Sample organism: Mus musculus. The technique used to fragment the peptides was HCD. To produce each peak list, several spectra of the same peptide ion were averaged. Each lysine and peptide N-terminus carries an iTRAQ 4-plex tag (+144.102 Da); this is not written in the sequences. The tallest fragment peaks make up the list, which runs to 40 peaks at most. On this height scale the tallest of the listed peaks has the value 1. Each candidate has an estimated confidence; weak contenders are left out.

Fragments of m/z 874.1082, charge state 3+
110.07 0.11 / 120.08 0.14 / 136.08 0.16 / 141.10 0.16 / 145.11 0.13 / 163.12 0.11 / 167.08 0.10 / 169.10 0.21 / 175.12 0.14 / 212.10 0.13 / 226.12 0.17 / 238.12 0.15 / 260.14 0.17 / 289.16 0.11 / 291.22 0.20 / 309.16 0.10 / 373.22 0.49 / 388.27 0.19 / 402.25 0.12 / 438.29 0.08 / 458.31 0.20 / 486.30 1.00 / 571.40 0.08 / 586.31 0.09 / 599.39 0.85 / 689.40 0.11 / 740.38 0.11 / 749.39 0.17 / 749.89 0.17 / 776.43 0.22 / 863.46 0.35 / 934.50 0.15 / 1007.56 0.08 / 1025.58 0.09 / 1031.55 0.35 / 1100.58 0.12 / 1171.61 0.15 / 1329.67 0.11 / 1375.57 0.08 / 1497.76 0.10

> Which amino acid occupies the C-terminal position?
R (arginine).

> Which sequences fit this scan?
DLILPNGGTPAGTAS[Phospho]PASSSSLLNR, 99%

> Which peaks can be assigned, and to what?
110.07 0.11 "none" / 120.08 0.14 "none" / 136.08 0.16 "none" / 141.10 0.16 "int(PA-CO)" / 145.11 0.13 "tag ion" / 163.12 0.11 "none" / 167.08 0.10 "none" / 169.10 0.21 "int(PA)" / 175.12 0.14 "y1" / 212.10 0.13 "int(PN)" / 226.12 0.17 "int(PAG)" / 238.12 0.15 "none" / 260.14 0.17 "b1" / 289.16 0.11 "y2" / 291.22 0.20 "none" / 309.16 0.10 "none" / 373.22 0.49 "b2" / 388.27 0.19 "none" / 402.25 0.12 "y3" / 438.29 0.08 "none" / 458.31 0.20 "a3" / 486.30 1.00 "b3" / 571.40 0.08 "a4" / 586.31 0.09 "y12-H3PO4(2+)" / 599.39 0.85 "b4" / 689.40 0.11 "y6" / 740.38 0.11 "none" / 749.39 0.17 "y16-H3PO4(2+)" / 749.89 0.17 "y16-H3PO4(2+) 13C" / 776.43 0.22 "y7" / 863.46 0.35 "y8" / 934.50 0.15 "y9" / 1007.56 0.08 "b9-H2O" / 1025.58 0.09 "b9" / 1031.55 0.35 "y10" / 1100.58 0.12 "y11-H3PO4" / 1171.61 0.15 "y12-H3PO4" / 1329.67 0.11 "y14-H3PO4" / 1375.57 0.08 "none" / 1497.76 0.10 "y16-H3PO4"

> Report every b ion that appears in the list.
b1, b2, b3, b4 and b9.

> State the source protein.
Sorting nexin-30 (Snx30, Q8CE50), residues 53 to 77.

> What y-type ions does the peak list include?
y1, y2, y3, y6, y7, y8, y9 and y10.

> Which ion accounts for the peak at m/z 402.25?
You are looking at y3 at m/z 402.25, which corresponds to the last 3 residues (LNR), charge 1+.